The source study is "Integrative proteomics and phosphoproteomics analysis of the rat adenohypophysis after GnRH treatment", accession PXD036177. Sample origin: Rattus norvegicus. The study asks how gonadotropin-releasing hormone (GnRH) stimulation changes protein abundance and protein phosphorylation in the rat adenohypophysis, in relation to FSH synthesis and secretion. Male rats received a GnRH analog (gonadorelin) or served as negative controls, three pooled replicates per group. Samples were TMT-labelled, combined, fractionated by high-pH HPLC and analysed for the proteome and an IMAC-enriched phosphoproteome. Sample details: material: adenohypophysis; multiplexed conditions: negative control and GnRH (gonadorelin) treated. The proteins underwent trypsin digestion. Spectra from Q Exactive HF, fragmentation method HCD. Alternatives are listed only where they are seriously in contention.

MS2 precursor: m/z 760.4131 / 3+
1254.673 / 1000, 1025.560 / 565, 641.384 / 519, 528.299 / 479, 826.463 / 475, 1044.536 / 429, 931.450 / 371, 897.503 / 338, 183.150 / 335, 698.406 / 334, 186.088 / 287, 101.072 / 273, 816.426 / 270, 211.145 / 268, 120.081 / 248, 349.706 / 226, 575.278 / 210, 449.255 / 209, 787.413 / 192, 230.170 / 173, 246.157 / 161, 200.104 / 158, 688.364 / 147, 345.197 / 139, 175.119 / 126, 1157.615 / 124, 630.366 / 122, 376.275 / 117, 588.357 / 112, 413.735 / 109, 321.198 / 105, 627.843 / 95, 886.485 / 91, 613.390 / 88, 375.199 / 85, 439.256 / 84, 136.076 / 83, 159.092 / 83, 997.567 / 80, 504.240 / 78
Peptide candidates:
1) [TMT6plex]-PSNIGQAQPIIDQLAEEAR [0.99]
PTMs: a TMT 6/10/11-plex tag on the N-terminus
Molecular formula: C95[13C]4H164N27[15N]O33
Theoretical neutral mass: 2278.2120 Da
Precursor mass error: +2.4 ppm
Share of listed intensity explained: 80%
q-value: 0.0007
Protein: Poly(U)-binding-splicing factor PUF60 (Puf60, Q9WV25)
Organism: Rattus norvegicus
Precursor neutral mass: 2278.217 Da
Order not fixed by the main ion series: P1-N3
Matched peaks: y1 +R at 175.119, y2 +A at 246.157, y3 +E at 375.199, y4 +E at 504.240, y5 +A at 575.278, y6 +L at 688.364, y7 +Q at 816.426, y8 +D at 931.450, y9 +I at 1044.536, y10 +I at 1157.615, y11 +P at 1254.673, y11^2 at 627.843, b3 +[TMT6plex]-PSN at 528.299, b4 +I at 641.384, b5 +G at 698.406, b6 +Q at 826.463, b7 +A at 897.503, b8 +Q at 1025.560, a4 at 613.390, a8 at 997.567, internal PI-CO at 183.150, internal GQ at 186.088, internal QA at 200.104, internal PI at 211.145, internal PIID at 439.256, immonium Q at 101.072, intact tag at 230.170